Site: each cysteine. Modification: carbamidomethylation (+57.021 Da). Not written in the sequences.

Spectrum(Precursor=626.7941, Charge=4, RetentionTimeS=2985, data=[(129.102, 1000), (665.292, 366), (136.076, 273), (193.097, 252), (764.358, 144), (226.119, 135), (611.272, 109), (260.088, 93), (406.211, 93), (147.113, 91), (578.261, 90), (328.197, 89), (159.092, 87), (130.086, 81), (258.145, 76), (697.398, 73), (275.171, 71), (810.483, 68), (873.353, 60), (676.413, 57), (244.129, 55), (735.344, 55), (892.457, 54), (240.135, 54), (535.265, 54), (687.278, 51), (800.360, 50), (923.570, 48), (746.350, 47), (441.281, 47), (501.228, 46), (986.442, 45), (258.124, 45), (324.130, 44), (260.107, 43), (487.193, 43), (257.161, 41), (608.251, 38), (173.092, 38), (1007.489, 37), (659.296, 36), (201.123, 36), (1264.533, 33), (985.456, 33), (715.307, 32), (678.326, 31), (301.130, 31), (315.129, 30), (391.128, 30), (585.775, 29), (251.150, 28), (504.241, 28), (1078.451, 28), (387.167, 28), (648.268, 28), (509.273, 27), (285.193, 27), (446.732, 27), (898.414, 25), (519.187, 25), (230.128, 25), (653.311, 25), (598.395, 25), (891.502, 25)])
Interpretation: GYKWAEYHADIYDKVSGDMQK
How sure: 99%
Could also be: nothing close
Backbone bonds with an ion: 13 of 20; Protein match: 14 kDa phosphohistidine phosphatase (PHPT1, Q9NRX4); Residues: 46-66; Taxon: Homo sapiens; Neutral mass: 2503.147 Da; Order not shown by the fragments: G1-W4, A5-E6, H8-D10, G17-D18
Fragment assignments:
ion	m/z
y1-18	129.102
y1-17	130.086
Imm-Y	136.076
y1	147.113
Imm-W	159.092
a2	193.097
int. WA-28	230.128
int. DK	244.129
y2-18	257.161
int. WA	258.124
y2-17	258.145
int. SGD	260.088
int. MQ	260.107
y2	275.171
int. YH	301.130
int. HAD	324.130
int. WAE	387.167
int. SGDM	391.128
y3	406.211
y8^2+	446.732
int. YHAD	487.193
y9^2+	504.241
b4	535.265
y5	578.261
y10^2+	585.775
b10^2+	611.272
y6-17	648.268
b11-17^2+	659.296
y6	665.292
b6	735.344
y7-18	746.350
y7	764.358
y8	892.457
b7	898.414
y17^2+	985.456
y9	1007.489

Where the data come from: The sample was obtained from Homo sapiens. Experimental condition: clinical group: histologically normal; time: fetal; material: ovary; extract: basic reversed-phase peptide fractionation; method: basic reversed-phase fractionation, LTQ Orbitrap Elite; fraction: 22. Digested with trypsin. The spectra were recorded with HCD fragmentation.